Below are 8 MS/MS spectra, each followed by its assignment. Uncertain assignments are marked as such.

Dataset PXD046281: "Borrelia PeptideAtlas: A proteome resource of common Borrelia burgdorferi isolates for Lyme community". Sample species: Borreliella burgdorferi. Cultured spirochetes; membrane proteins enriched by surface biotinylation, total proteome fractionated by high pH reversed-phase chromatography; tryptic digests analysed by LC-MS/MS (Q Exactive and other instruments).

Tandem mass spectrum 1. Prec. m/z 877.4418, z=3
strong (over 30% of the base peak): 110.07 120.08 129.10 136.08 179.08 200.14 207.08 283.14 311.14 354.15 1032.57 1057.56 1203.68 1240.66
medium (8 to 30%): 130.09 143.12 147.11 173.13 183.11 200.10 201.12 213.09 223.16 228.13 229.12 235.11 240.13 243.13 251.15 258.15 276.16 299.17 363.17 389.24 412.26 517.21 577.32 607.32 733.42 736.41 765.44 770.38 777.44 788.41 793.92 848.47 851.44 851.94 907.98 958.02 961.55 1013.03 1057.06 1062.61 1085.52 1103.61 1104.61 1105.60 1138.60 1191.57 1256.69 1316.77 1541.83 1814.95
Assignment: [Acetyl]-YFYAQVIDDSKGHTIASISTIEK via the M+2 peak (0.75); alternatively [Acetyl]-YFYAQ[Deamidated]VIDDSKGHTIASISTIEK via the M+1 peak (0.25)
Deamidation and a 13C precursor both add about 1 Da.
Identified fragments for the first candidate: Imm-Y = 136.08; y1-H2O = 129.10; Imm-F = 120.08; Imm-H = 110.07; y20^2+i = 1057.56; y12 = 1256.69; y17^2 = 907.98; y8 = 848.47; y5 = 577.32; y21^2 = 1138.60; internal AQV = 299.17; y19-NH3^2 = 1013.03; internal YAQ = 363.17; y2 = 276.16; y2-H2O = 258.15; y9 = 961.55; y10 = 1062.61; y7 = 777.44; y1 = 147.11; y3 = 389.24; y14^2 = 736.41; y15^2 = 793.92; y16^2+i = 851.94; y1-NH3 = 130.09; y20^2 = 1057.06; y17 = 1814.95; y16^2 = 851.44; internal AQVI = 412.26

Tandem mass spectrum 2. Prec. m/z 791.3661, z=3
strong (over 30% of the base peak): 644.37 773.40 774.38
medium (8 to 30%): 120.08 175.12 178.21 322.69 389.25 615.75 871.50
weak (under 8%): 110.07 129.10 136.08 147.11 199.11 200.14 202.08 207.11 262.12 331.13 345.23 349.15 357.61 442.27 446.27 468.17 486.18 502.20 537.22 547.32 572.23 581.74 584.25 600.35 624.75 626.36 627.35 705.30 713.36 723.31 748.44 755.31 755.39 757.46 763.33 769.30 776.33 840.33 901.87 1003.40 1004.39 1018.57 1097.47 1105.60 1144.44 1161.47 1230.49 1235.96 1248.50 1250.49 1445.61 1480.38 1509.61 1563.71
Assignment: unknown

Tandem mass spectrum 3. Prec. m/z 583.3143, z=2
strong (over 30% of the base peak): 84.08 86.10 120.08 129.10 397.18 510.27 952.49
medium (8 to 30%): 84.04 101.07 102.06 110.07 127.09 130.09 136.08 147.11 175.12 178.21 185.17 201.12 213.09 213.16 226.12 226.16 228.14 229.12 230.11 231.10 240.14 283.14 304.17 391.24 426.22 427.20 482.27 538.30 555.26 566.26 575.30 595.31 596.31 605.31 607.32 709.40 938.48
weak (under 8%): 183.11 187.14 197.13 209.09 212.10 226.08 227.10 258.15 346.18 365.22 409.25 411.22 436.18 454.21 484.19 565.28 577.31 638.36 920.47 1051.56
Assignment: not identified

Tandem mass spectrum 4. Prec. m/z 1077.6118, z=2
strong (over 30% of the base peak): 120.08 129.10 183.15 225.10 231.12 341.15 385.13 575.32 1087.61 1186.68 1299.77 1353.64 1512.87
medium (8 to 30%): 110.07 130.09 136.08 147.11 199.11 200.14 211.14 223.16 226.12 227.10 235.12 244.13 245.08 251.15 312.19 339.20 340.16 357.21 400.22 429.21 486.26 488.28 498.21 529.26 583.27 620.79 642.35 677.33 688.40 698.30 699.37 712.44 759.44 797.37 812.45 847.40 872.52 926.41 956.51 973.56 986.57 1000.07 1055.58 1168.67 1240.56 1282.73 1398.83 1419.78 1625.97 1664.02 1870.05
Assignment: [Acetyl]-IKDEINVIVTNLALSNNIK via the M+1 peak (0.90)
Elemental formula: C95H165N25O31; Backbone bonds with an ion: 13 of 18
Identified fragments: y1-H2O = 129.10; y12 = 1299.77; y11 = 1186.68; y10 = 1087.61; y14 = 1512.87; y5 = 575.32; y7 = 759.44; y6 = 688.40; internal KDEI = 486.26; y1 = 147.11; y13 = 1398.83; y9 = 986.57; y15 = 1625.97; y1-NH3 = 130.09; internal TNLA = 400.22; y12-NH3 = 1282.73; y3-NH3 = 357.21; y4 = 488.28; y11-H2O = 1168.67; y8 = 872.52; internal LSNN = 429.21

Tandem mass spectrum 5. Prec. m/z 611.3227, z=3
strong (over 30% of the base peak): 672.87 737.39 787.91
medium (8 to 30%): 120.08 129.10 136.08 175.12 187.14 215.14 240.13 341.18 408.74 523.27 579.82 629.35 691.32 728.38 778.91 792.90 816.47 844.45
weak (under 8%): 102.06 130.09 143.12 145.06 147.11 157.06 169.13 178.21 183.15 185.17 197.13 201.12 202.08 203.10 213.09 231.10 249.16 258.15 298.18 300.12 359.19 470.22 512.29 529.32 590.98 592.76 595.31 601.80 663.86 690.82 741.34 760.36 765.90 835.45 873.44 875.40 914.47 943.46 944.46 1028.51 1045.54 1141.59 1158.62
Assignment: [Acetyl]-TLTESVLNDSSIPTRR via the M+1 peak (0.99)
Elemental formula: C76H131N23O29; Backbone bonds with an ion: 10 of 15
Identified fragments: y14^2 = 787.91; y12^2 = 672.87; y13^2 = 737.39; y15^2 = 844.45; y10^2 = 579.82; internal LT-CO = 187.14; y7^2 = 408.74; y11^2 = 629.35; y9^2 = 523.27; y13-H2O^2 = 728.38; y1 = 175.12; y14-H2O^2 = 778.91; y7 = 816.47; internal LT = 215.14; y4-NH3 = 512.29; y9-NH3 = 1028.51; y4 = 529.32; y12-H2O^2 = 663.86; internal LT-H2O = 197.13; y10-NH3 = 1141.59; internal TE = 231.10; y15-H2O^2 = 835.45; internal SIP = 298.18; internal TE-CO = 203.10; internal TE-H2O = 213.09; Imm-E = 102.06; y9 = 1045.54; y8-NH3 = 914.47; y10 = 1158.62; internal SI = 201.12

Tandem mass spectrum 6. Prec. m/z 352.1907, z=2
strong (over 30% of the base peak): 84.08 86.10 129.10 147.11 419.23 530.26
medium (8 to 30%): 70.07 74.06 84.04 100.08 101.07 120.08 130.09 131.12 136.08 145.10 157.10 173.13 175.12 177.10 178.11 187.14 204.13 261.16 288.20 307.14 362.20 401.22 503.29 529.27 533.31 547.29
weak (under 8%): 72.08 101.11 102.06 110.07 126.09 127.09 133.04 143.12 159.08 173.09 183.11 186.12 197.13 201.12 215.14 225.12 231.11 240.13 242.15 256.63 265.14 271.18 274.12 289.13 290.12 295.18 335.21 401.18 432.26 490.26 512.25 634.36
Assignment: [Acetyl]-LQGTGGK via the M+1 peak (0.90)
Elemental formula: C29H51N9O11; Backbone bonds with an ion: 6 of 6
Identified fragments: y1-H2O = 129.10; Imm-L/I = 86.10; y1 = 147.11; y5 = 419.23; y6-NH3 = 530.26; Imm-K-NH3 = 84.08; y3 = 261.16; y1-NH3 = 130.09; Imm-Q = 101.07; Imm-Q-NH3 = 84.04; y2 = 204.13; y4 = 362.20; y6-H2O = 529.27; Imm-T = 74.06; y6 = 547.29; y5-H2O = 401.22; y4-NH3^2 = 173.09; y2-H2O = 186.12; Imm-K = 101.11; y6-H2O^2 = 265.14

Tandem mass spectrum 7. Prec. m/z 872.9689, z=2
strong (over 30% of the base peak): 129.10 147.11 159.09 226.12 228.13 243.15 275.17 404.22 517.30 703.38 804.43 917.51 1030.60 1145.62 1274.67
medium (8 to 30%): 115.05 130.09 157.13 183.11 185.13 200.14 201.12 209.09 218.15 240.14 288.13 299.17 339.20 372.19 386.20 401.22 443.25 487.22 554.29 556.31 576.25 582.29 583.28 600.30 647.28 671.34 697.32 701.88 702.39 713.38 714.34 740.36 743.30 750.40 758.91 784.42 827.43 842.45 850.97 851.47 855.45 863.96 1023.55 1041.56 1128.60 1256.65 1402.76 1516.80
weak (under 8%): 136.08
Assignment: unknown

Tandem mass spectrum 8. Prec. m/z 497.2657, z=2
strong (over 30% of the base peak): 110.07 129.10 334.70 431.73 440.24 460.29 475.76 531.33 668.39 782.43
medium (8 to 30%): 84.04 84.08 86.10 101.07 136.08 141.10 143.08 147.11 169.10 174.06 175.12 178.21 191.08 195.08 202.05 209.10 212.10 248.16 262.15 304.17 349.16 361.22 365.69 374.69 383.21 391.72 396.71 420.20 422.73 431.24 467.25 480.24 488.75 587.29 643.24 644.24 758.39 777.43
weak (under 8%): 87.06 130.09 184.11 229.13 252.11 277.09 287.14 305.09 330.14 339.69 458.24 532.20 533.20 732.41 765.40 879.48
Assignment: [Acetyl]-APNHAVVSR via the M+1 peak (0.90)
Elemental formula: C42H69N15O13; Backbone bonds with an ion: 8 of 8
Identified fragments: y5 = 531.33; y8^2 = 440.24; y6 = 668.39; y6^2 = 334.70; y7 = 782.43; y4 = 460.29; y8-NH3^2 = 431.73; Imm-H = 110.07; y7^2 = 391.72; internal PN = 212.10; y1 = 175.12; y3 = 361.22; y7-NH3^2 = 383.21; y8-H2O^2 = 431.24; internal PNHA = 420.20; y2 = 262.15; internal PNH = 349.16; internal HA = 209.10; Imm-N = 87.06; internal NH = 252.11; y8 = 879.48; y7-NH3 = 765.40; internal PN-CO = 184.11